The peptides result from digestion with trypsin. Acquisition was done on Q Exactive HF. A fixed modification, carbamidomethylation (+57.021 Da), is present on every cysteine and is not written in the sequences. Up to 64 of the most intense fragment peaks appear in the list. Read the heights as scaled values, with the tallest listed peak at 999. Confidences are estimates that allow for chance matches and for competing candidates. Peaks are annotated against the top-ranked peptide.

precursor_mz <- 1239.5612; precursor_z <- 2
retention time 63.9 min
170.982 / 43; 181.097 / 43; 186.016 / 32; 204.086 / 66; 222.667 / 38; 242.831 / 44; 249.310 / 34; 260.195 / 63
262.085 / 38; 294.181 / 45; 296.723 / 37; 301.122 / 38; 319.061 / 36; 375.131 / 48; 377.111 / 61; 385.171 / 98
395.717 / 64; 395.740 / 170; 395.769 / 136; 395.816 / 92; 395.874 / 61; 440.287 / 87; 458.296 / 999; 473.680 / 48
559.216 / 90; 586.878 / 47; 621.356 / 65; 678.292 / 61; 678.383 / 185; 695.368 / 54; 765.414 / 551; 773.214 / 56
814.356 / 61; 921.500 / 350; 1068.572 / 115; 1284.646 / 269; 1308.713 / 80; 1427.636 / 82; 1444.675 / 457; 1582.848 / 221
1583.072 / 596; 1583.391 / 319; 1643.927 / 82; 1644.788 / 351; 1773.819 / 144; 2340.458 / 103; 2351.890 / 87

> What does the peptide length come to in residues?
It has 22 residues.

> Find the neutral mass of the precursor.
(m/z − 1.00728) × 2 = 2477.108 Da.

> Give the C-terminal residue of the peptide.
Lysine, symbol K.

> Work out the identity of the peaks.
260.195 = y2, 458.296 = y4, 621.356 = y5, 678.383 = y6, 765.414 = y7, 921.500 = y9, 1068.572 = y10, 1284.646 = y12, 1444.675 = y13, 1644.788 = y15, 1773.819 = y16, 375.131 = b3, 440.287 = y4-H2O, 1427.636 = y13-NH3, 559.216 = b5-H2O, 262.085 = int. CT, 377.111 = int. DCT

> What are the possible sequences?
1) VDCTTQESICSEFGVSGYPTLK (0.99)

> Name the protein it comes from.
Probable protein disulfide-isomerase ER-60 (P38658), residues 75 to 96 (other genes whose proteins hold it: 1).

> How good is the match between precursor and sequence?
Error in ppm: -0.5 (calculated m/z 1239.5618).

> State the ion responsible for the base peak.
What appears at m/z 458.296 is y4, namely the last 4 residues (PTLK), charge 1+.